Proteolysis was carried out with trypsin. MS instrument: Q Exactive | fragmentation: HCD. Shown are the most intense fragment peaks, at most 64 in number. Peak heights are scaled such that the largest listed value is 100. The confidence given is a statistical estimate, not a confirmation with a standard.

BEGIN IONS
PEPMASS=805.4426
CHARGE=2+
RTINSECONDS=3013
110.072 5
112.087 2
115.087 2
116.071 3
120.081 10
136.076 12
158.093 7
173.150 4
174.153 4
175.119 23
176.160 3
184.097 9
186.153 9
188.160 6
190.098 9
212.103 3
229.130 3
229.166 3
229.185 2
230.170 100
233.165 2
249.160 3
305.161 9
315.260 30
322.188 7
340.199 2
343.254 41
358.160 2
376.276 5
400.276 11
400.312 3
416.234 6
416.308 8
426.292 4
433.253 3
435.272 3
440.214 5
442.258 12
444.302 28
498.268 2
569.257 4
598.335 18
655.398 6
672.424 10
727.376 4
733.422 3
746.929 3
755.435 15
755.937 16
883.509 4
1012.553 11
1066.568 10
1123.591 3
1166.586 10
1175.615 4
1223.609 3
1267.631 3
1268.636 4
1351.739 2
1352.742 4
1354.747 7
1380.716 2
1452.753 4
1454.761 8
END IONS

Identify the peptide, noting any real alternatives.
(tmt)-LTPNK(succ)EYIFR
Confidence: 0.90

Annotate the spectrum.
230.170 whole tag
343.254 b1
315.260 a1
444.302 b2
175.119 y1
598.335 y4
136.076 immonium Y
442.258 b5^2
1012.553 b6
1166.586 y8
120.081 immonium F
305.161 y2-NH3
416.308 a2
158.093 y1-NH3
322.188 y2
655.398 b4
440.214 internal PNK(succ)
569.257 internal PNK(succ)E
426.292 b2-H2O
1175.615 b7
1268.636 y9+i
883.509 b5
727.376 y5
1267.631 y9
212.103 internal PN
433.253 b5-H2O^2
435.272 y3
358.160 internal K(succ)E
112.087 immonium R-NH3
498.268 b6-NH3^2